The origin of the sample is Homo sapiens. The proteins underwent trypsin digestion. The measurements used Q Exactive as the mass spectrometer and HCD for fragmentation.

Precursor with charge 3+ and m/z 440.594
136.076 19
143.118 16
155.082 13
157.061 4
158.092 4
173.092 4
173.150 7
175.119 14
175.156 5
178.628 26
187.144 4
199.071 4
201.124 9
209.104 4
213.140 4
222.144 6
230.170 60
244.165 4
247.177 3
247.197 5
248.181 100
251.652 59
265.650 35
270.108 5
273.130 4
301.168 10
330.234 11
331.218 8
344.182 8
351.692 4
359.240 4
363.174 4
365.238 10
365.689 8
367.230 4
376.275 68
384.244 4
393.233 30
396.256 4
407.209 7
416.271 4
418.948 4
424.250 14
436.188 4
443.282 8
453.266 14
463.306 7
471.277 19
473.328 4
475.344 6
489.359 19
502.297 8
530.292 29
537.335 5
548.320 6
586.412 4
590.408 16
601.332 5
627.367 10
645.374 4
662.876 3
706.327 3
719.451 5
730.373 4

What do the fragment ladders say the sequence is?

For precursor m/z 440.594 and charge 3+: neutral mass 1318.760 Da.

y series, read from the C-terminus, beginning at water plus a proton (19.018):
y1 376.275: +357.257 = K(+229.16)
y2 489.359: +113.084 = L/I
y3 590.408: +101.049 = T
y4 719.451: +129.043 = E
MH+ exceeds the last y ion by 600.32, corresponding to an unread stretch

b-ion series, N-terminus onward, starting at 1.007 (a proton):
b1 393.233: +392.226 = Y with the terminal +229.16
b2 530.292: +137.059 = H
b3 601.332: +71.040 = A
b4 730.373: +129.041 = E
Between the last b ion and the whole peptide (MH+ - H2O): 571.38 = an unread stretch

Peptide match [+229.1629]-YHAETIK[+229.1629]; calc. mass 1318.765 Da. The ladders do not distinguish L from I.

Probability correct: 0.99
Peaks accounted for: y1 +K[+229.1629] = 376.275 | y2 +I = 489.359 | y3 +T = 590.408 | y4 +E = 719.451 | b1 +[+229.1629]-Y = 393.233 | b2 +H = 530.292 | b2^2 = 265.650 | b3 +A = 601.332 | b3^2 = 301.168 | b4 +E = 730.373 | b4^2 = 365.689 | b5-H2O^2 = 407.209 | a1 = 365.238 | a2 = 502.297 | internal ETI = 344.182 | Y immonium = 136.076 | cleaved tag = 230.170